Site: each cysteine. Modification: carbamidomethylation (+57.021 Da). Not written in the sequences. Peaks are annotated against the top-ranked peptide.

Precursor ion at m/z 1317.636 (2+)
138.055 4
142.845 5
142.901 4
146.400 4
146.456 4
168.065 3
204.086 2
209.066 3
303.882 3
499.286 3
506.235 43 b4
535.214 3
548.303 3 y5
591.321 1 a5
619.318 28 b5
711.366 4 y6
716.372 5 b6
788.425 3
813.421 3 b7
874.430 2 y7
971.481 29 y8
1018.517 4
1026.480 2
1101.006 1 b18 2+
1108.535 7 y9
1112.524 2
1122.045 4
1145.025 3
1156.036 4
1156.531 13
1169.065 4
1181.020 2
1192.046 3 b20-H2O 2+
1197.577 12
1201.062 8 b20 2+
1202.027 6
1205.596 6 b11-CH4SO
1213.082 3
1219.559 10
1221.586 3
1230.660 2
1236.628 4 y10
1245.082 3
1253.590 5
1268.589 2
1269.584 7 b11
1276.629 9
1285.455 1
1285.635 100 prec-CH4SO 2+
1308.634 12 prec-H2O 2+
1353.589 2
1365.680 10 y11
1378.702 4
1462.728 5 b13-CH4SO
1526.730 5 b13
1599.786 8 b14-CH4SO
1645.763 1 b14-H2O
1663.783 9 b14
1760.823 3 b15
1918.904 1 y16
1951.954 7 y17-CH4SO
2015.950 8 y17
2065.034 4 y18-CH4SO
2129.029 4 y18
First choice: RSFDIPPPPM(ox)DEKHPYYNSISK
Probability: 0.99
Modified residues: oxidation on M10; Calculated monoisotopic mass: 2633.2584 Da; Share of listed intensity explained: 71%; Backbone bonds with an ion: 13 of 21; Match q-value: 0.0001; From protein: Phosphoglycerate mutase 2 (PGAM2, P15259); Taxon: Homo sapiens

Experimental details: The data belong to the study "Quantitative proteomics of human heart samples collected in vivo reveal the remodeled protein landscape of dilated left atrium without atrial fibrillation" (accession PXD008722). Biological source: Homo sapiens. Conditions of this sample: material: right atrium biopsy; clinical group: mitral valve regurgitation; fraction: 4. Proteins were digested with trypsin. Tandem mass spectra were obtained on Q Exactive by means of HCD fragmentation.